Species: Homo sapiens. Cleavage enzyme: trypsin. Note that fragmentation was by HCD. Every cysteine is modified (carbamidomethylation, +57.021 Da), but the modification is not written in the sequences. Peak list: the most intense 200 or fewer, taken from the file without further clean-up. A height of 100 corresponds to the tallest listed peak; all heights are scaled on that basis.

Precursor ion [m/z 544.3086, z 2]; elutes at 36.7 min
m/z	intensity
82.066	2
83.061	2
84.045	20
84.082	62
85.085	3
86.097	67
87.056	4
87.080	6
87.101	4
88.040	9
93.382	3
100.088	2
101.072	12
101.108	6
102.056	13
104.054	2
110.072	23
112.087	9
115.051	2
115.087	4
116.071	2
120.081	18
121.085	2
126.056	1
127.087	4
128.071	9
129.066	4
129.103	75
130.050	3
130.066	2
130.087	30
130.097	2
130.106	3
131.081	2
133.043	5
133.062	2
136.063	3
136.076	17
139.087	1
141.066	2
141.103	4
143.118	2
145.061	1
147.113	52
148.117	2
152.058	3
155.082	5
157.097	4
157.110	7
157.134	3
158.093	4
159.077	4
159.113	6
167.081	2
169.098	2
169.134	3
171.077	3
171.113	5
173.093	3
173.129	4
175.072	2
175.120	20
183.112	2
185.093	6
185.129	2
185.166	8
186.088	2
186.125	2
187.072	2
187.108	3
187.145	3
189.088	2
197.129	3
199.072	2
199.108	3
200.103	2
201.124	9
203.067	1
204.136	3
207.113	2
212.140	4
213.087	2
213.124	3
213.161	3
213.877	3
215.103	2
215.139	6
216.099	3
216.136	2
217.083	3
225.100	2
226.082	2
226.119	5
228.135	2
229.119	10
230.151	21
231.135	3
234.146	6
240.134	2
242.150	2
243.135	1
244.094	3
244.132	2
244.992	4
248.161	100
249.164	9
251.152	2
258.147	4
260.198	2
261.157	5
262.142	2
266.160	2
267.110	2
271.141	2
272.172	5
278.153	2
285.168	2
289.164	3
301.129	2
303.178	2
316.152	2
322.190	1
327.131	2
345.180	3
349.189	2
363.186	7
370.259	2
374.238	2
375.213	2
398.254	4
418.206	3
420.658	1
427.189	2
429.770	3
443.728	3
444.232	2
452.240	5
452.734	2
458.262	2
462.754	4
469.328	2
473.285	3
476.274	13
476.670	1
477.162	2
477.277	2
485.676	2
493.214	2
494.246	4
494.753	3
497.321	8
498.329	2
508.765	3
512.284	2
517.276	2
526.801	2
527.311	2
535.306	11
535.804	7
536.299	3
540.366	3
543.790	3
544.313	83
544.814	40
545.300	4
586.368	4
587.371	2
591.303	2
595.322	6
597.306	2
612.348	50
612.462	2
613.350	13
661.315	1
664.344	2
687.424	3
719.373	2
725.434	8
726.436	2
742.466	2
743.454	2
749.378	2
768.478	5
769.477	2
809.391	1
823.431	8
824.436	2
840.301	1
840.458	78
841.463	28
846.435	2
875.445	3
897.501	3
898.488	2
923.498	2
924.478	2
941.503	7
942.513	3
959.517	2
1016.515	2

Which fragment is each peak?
{"147.113": "y1+", "248.161": "y2+", "363.186": "y3+", "476.274": "y4+", "591.303": "y5+", "285.168": "b2+", "398.254": "b3+", "497.321": "b4+", "612.348": "b5+", "725.434": "b6+", "840.458": "b7+", "941.503": "b8+", "129.103": "y1-H2O+", "130.087": "y1-NH3+", "230.151": "y2-H2O+", "231.135": "y2-NH3+", "345.180": "y3-H2O+", "458.262": "y4-H2O+", "595.322": "b5-NH3+", "823.431": "b7-NH3+", "923.498": "b8-H2O+", "924.478": "b8-NH3+", "370.259": "a3+", "469.328": "a4+", "535.306": "parent-H2O++", "544.313": "parent++", "185.166": "internal IV-CO", "187.108": "internal VD-CO", "189.088": "internal DT-CO", "199.072": "internal DT-H2O", "201.124": "internal DL-CO", "213.161": "internal IV", "215.103": "internal VD", "217.083": "internal DT", "229.119": "internal DL", "242.150": "internal QI", "84.045": "Imm-Q-NH3", "84.082": "Imm-K-NH3", "86.097": "Imm-L/I", "88.040": "Imm-D", "101.072": "Imm-Q", "101.108": "Imm-K", "112.087": "Imm-R-NH3", "85.085": "Imm-K-NH3 13C", "87.101": "Imm-L/I 13C", "148.117": "y1+ 13C", "249.164": "y2+ 13C", "477.277": "y4+ 13C", "535.804": "parent-H2O++ 13C", "544.814": "parent++ 13C", "613.350": "b5+ 13C", "726.436": "b6+ 13C", "824.436": "b7-NH3+ 13C", "841.463": "b7+ 13C", "942.513": "b8+ 13C"}

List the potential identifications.
RQIVDLDTK
Match confidence: 99%
Competing matches: none found